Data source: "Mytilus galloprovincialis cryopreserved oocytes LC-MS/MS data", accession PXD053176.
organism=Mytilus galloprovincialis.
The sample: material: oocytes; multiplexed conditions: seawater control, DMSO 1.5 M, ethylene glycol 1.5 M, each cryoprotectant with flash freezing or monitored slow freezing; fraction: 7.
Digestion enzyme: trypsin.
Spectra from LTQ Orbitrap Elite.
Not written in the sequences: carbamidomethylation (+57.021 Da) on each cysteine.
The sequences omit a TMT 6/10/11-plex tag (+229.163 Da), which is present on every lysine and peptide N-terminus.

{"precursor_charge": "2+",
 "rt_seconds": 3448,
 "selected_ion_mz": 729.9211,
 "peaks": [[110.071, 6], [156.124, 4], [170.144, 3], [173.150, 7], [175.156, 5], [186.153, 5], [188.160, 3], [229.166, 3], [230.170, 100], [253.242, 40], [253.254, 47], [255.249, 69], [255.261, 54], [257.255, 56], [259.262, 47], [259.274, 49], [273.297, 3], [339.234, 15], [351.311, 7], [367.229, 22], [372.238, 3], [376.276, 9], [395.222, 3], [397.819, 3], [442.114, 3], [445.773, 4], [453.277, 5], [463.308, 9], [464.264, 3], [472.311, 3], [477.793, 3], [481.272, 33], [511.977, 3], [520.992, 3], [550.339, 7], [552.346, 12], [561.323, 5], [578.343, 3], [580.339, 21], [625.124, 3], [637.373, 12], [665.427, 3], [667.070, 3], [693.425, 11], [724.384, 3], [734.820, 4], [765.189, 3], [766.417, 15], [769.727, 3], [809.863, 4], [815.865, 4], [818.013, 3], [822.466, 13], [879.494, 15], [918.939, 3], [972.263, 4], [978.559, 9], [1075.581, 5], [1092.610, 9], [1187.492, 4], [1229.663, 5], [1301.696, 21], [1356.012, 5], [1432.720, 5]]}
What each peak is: y1 +K 376.276 | y2 +S 463.308 | y3 +S 550.339 | y4 +S 637.373 | y5 +E 766.417 | y6 +L 879.494 | y7 +V 978.559 | y8 +N 1092.610 | b1 +H 367.229 | b2 +N 481.272 | b3 +V 580.339 | b4 +L 693.425 | b5 +E 822.466 | y8-NH3 1075.581 | a1 339.234 | a2 453.277 | a3 552.346 | a4 665.427 | immonium H 110.071 | whole tag 230.170
Candidate sequences: {"HNVLESSSK": "99%"}
Modifications: only the fixed ones
Calculated monoisotopic mass: 1457.8244 Da
Matched intensity: 39%
Bonds covered: 8 of 8
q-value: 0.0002
From protein: Vitellogenin (MGAL_10B083961, A0A8B6F3S5)
Protein positions: 1387-1395
Organism: Mytilus galloprovincialis